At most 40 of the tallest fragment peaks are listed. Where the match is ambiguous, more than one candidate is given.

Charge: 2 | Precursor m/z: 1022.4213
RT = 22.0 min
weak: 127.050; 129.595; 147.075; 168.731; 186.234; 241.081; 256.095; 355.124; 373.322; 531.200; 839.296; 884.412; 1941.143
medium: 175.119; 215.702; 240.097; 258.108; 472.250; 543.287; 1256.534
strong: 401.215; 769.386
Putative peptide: GSEQEEQDEQDPEAAPER
Probability correct: 0.90
Molecular formula: C80H122N24O39 | Calculated mass: 2042.8301 Da | Mass error: -1.0 ppm | Explained intensity: 81% | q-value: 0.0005 | Neutral mass: 2042.828 Da | Stretches of unproven order: G1-E5, E6-Q7, D8-Q10, P12-E13, P16-E17
Annotated peaks:
127.050 b2-H2O
175.119 y1
240.097 EQ-H2O internal
256.095 b3-H2O
258.108 EQ internal
401.215 y3
472.250 y4
531.200 b5
543.287 y5
769.386 y7
884.412 y8
1256.534 y11

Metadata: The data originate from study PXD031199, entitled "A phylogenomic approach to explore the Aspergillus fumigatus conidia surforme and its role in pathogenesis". Sample conditions: material: conidial surface peptides (trypsin shaving); medium: potato dextrose agar. Digestion enzyme: trypsin. Recorded on Q Exactive HF.